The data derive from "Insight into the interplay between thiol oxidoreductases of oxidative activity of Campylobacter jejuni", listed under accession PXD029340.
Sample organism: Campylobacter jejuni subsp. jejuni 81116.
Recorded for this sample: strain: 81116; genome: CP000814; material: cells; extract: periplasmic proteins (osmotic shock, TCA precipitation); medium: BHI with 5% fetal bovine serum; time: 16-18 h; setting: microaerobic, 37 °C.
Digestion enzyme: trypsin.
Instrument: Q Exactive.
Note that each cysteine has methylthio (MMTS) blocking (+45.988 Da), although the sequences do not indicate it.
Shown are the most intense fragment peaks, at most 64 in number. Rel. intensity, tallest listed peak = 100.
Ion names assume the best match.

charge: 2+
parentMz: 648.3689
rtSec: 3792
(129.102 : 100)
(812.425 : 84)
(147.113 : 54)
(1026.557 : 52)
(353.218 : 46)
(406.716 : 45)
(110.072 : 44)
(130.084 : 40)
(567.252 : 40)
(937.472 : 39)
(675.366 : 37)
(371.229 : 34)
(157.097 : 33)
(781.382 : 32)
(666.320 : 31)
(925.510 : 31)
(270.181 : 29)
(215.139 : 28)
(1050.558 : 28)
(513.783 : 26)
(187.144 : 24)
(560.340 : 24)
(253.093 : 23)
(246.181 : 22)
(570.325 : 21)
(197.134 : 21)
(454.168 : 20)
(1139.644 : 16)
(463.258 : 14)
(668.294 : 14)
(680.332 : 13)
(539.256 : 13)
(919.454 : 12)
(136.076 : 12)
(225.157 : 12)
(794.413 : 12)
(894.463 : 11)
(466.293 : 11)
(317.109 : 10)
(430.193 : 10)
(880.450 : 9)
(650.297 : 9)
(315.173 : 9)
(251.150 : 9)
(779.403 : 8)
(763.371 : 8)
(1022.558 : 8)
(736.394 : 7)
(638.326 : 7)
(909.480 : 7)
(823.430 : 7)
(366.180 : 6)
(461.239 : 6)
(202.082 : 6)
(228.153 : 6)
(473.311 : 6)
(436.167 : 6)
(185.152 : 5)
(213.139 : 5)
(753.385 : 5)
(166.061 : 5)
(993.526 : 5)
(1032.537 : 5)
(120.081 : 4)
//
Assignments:
ion	m/z
y(1)	147.113
y(2)	246.181
y(4)	473.311
y(6)	675.366
y(7)	812.425
y(7)²⁺	406.716
y(8)	925.510
y(8)²⁺	463.258
b(3)	371.229
b(7)	823.430
b(8)	937.472
b(9)	1050.558
y(1)-H2O	129.102
y(1)-NH3	130.084
y(5)-H2O	570.325
y(7)-H2O	794.413
b(2)-NH3	225.157
b(3)-H2O	353.218
b(8)-H2O	919.454
b(9)-H2O	1032.537
a(8)	909.480
a(9)	1022.558
internal LH	251.150
internal SDN	317.109
internal SDNI	430.193
internal HSDN	454.168
imm H	110.072
Best candidate: KLELHSDNIVK, probability 0.70 or KLLEHSDNIVK, probability 0.05
These differ by one swap of neighbours.
Precursor neutral mass: 1294.723 Da